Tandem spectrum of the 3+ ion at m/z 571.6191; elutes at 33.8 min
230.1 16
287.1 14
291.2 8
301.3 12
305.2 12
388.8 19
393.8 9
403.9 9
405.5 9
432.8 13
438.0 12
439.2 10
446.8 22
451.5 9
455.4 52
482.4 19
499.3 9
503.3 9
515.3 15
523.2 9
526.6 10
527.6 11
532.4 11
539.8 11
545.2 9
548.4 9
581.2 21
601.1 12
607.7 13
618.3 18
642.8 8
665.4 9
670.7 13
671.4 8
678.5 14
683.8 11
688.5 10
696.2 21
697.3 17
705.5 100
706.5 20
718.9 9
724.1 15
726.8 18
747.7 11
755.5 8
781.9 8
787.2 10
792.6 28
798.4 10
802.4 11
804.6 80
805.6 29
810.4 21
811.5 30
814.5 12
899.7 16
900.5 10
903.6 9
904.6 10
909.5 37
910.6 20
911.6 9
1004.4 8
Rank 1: HESQVDNVVSDLKDK (prob. 99%)
PTMs: none | Theoretical neutral mass: 1711.8377 Da | Precursor error: -1.3 ppm | Cleavages seen: 9 of 14 | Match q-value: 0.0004 | Neutral mass: 1711.835 Da | Residues the ladder does not order: H1-E2, S3-Q4, L12-K15
Fragment assignments: b5^2+ at 291.2, b8^2+ at 455.4, b4 at 482.4, y4 at 503.3, b10^2+ at 548.4, b5 at 581.2, y5 at 618.3, y12-H2O^2+ at 671.4, b6 at 696.2, y6 at 705.5, y6 13C at 706.5, y13^2+ at 724.1, y7 at 804.6, y7 13C at 805.6, b7 at 810.4, y8 at 903.6, b8 at 909.5, b8 13C at 910.6

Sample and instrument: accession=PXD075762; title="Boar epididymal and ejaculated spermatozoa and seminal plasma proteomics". The sample was sourced from Sus scrofa domesticus. Experimental condition: strain: Pietrain; material: epididymal spermatozoa; health: mature fertile; fraction: gel band 16; extract: SDS extraction, SDS-PAGE in-gel tryptic digest. The proteins were cleaved with trypsin. Fragment spectra were generated by CID and measured on LTQ Orbitrap Velos. MS2 resolution: low (0.5 m/z tolerance).